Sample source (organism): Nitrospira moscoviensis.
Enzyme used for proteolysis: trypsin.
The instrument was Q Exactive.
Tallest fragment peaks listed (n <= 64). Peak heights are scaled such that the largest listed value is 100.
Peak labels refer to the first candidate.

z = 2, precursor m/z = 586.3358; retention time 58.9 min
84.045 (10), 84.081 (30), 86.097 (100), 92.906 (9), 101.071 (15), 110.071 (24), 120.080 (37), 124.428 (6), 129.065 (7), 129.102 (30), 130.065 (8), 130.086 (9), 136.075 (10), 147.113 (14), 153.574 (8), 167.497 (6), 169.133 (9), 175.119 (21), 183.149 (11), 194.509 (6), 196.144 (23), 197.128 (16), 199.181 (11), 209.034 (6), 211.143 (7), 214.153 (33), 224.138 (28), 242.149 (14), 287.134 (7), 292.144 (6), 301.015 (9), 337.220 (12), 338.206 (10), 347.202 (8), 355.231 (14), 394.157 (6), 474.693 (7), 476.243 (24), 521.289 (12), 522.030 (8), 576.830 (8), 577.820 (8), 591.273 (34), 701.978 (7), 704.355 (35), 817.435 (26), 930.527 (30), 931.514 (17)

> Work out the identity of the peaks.
y1 +R 175.12; y3 +TA 347.20; y4 +E 476.24; y5 +D 591.27; y6 +L 704.36; y7 +L 817.44; y8 +L 930.53; b2 +QL 242.15; b3 +L 355.23; y5-H2O(2+) 287.13; b2-H2O 224.14; b3-H2O 337.22; b3-NH3 338.21; a1 101.07; a2 214.15; p-NH3(2+) 577.82; immonium E-H2O 84.05; immonium L/I 86.10

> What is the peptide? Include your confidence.
QLLLLDETAR (prob. 99%)